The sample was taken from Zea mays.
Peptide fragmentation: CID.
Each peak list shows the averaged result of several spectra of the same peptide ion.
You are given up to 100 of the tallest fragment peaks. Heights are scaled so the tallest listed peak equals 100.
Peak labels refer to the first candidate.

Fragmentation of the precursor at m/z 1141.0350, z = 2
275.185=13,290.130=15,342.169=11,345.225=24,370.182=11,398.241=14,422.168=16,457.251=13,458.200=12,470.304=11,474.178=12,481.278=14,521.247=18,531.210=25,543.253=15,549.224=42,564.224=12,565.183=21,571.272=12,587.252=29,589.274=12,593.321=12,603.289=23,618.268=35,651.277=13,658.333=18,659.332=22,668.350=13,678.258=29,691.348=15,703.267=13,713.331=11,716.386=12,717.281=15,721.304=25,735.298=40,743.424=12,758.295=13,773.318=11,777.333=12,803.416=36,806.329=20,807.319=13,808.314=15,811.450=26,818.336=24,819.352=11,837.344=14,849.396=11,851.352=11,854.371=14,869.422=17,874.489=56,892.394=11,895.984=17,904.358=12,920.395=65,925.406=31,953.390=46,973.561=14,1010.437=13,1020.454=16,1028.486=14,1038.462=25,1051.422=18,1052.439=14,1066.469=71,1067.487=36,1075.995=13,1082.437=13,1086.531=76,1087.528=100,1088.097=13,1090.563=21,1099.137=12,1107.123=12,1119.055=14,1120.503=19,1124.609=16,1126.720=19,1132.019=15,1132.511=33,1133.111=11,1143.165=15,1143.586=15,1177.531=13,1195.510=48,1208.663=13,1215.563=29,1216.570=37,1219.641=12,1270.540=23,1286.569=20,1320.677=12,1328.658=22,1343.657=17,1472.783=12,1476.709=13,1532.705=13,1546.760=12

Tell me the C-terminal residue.
Arginine, symbol R.

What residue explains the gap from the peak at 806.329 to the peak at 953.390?
Observed 147.061, residue mass 147.068, matched to phenylalanine (F).

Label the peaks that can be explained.
a2 (290.130) | y3 (345.225) | b4 (565.183) | b5 (678.258) | y6 (716.386) | y7 (803.416) | b7 (806.329) | a8 (925.406) | b8 (953.390) | b9 (1066.469) | b9 13C (1067.487) | y10 (1086.531) | y10 13C (1087.528) | precursor-H2O++ (1132.019) | precursor-NH3++ (1132.511) | b10 (1195.510) | y11 (1215.563) | y11 13C (1216.570) | y12 (1328.658)

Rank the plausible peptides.
#1 MWSC[Carbamidomethyl]LAGFIEPGESLEEAVR, confident

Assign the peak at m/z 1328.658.
The identity of the m/z 1328.658 peak is y12: the last 12 residues (IEPGESLEEAVR), charge 1+.

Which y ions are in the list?
y3, y6, y7, y10, y11 and y12.

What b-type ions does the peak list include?
b4, b5, b7, b8, b9 and b10.